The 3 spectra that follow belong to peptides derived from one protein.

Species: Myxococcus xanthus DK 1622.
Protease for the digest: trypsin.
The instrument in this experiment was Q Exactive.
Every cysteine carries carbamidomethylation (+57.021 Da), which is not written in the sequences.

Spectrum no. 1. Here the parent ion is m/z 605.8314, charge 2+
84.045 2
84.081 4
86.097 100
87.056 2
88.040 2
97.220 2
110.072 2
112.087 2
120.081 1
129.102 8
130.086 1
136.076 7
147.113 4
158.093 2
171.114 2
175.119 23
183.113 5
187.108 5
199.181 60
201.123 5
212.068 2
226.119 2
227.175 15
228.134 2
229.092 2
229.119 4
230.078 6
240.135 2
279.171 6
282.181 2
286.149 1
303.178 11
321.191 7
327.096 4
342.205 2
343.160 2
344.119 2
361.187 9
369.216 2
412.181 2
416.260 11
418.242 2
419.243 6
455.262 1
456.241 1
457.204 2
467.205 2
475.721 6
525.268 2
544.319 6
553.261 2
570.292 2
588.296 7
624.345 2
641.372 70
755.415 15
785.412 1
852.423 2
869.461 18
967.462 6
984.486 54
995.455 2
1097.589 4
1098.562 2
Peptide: LLDNNPQLQR
Match confidence: 99%
Lower-ranked matches: none
Fragment ions:
84.045 2 imm. Q-17
84.081 4 ?
86.097 100 imm. L/I
87.056 2 imm. N
88.040 2 imm. D
97.220 2 ?
110.072 2 ?
112.087 2 imm. R-17
120.081 1 ?
129.102 8 ?
130.086 1 ?
136.076 7 ?
147.113 4 ?
158.093 2 y1-17
171.114 2 ?
175.119 23 y1
183.113 5 ?
187.108 5 ?
199.181 60 a2
201.123 5 internal LD-28
212.068 2 ?
226.119 2 internal PQ
227.175 15 b2
228.134 2 ?
229.092 2 internal NN
229.119 4 internal LD
230.078 6 internal DN
240.135 2 ?
279.171 6 ?
282.181 2 ?
286.149 1 y2-17
303.178 11 y2
321.191 7 y5^2
327.096 4 ?
342.205 2 b3
343.160 2 internal LDN
344.119 2 internal DNN
361.187 9 ?
369.216 2 ?
412.181 2 ?
416.260 11 y3
418.242 2 ?
419.243 6 ?
455.262 1 ?
456.241 1 b4
457.204 2 internal LDNN
467.205 2 ?
475.721 6 ?
525.268 2 ?
544.319 6 y4
553.261 2 b5-17
570.292 2 b5
588.296 7 ?
624.345 2 y5-17
641.372 70 y5
755.415 15 y6
785.412 1 ?
852.423 2 y7-17
869.461 18 y7
967.462 6 y8-17
984.486 54 y8
995.455 2 ?
1097.589 4 ?
1098.562 2 ?

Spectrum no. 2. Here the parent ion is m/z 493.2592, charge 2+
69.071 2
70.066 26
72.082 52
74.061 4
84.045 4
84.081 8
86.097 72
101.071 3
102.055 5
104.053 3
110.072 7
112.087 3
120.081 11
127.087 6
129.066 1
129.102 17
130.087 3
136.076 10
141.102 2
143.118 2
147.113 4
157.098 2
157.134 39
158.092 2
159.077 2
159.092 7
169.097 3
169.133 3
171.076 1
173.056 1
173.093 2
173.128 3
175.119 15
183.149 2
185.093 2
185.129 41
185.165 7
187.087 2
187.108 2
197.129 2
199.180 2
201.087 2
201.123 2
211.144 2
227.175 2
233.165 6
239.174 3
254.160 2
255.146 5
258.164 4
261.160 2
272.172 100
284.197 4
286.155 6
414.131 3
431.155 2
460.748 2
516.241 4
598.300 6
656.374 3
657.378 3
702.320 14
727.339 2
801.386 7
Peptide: ALVWEDPR
Match confidence: 99%
Lower-ranked matches: none
Fragment ions:
69.071 2 ?
70.066 26 imm. P
72.082 52 imm. V
74.061 4 ?
84.045 4 imm. E-18
84.081 8 ?
86.097 72 imm. L/I
101.071 3 ?
102.055 5 imm. E
104.053 3 ?
110.072 7 ?
112.087 3 imm. R-17
120.081 11 ?
127.087 6 ?
129.066 1 ?
129.102 17 ?
130.087 3 ?
136.076 10 ?
141.102 2 ?
143.118 2 ?
147.113 4 ?
157.098 2 ?
157.134 39 a2
158.092 2 y1-17
159.077 2 ?
159.092 7 imm. W
169.097 3 ?
169.133 3 ?
171.076 1 ?
173.056 1 ?
173.093 2 ?
173.128 3 ?
175.119 15 y1
183.149 2 ?
185.093 2 ?
185.129 41 b2
185.165 7 ?
187.087 2 ?
187.108 2 ?
197.129 2 ?
199.180 2 ?
201.087 2 ?
201.123 2 ?
211.144 2 ?
227.175 2 ?
233.165 6 ?
239.174 3 ?
254.160 2 y2-18
255.146 5 y2-17
258.164 4 ?
261.160 2 ?
272.172 100 y2
284.197 4 b3
286.155 6 internal VW
414.131 3 ?
431.155 2 internal WED
460.748 2 ?
516.241 4 y4
598.300 6 ?
656.374 3 ?
657.378 3 ?
702.320 14 y5
727.339 2 ?
801.386 7 y6

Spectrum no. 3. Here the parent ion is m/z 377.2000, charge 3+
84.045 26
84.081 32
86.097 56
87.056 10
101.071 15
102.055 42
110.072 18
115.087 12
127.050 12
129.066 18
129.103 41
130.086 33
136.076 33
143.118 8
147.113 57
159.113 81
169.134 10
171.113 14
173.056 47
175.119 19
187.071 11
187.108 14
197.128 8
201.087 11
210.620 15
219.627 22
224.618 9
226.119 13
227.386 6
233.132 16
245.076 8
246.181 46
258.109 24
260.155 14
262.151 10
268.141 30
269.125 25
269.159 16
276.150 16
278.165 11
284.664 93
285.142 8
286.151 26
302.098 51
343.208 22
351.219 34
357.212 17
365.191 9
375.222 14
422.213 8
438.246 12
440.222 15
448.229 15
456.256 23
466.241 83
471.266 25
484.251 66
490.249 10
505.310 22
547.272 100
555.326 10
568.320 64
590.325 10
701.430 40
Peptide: ERPTVGDEVK
Match confidence: 99%
Lower-ranked matches: none
Fragment ions:
84.045 26 imm. E-18
84.081 32 imm. K-17
86.097 56 ?
87.056 10 ?
101.071 15 ?
102.055 42 a1
110.072 18 ?
115.087 12 ?
127.050 12 ?
129.066 18 ?
129.103 41 y1-18
130.086 33 y1-17
136.076 33 ?
143.118 8 ?
147.113 57 y1
159.113 81 ?
169.134 10 ?
171.113 14 ?
173.056 47 ?
175.119 19 ?
187.071 11 ?
187.108 14 ?
197.128 8 ?
201.087 11 ?
210.620 15 ?
219.627 22 ?
224.618 9 ?
226.119 13 ?
227.386 6 ?
233.132 16 ?
245.076 8 ?
246.181 46 y2
258.109 24 ?
260.155 14 ?
262.151 10 ?
268.141 30 b2-18
269.125 25 b2-17
269.159 16 ?
276.150 16 ?
278.165 11 ?
284.664 93 ?
285.142 8 ?
286.151 26 b2
302.098 51 internal GDE
343.208 22 ?
351.219 34 ?
357.212 17 y3-18
365.191 9 b3-18
375.222 14 y3
422.213 8 ?
438.246 12 ?
440.222 15 ?
448.229 15 ?
456.256 23 a4
466.241 83 b4-18
471.266 25 ?
484.251 66 b4
490.249 10 y4
505.310 22 ?
547.272 100 y5
555.326 10 ?
568.320 64 ?
590.325 10 ?
701.430 40 ?

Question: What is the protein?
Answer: Phosphoenolpyruvate carboxylase (ppc, Q1D3N4).

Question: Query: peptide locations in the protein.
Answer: ERPTVGDEVK (206-215), ALVWEDPR (684-691), LLDNNPQLQR (831-840).

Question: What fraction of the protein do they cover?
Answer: 28 of 889 residues (3%).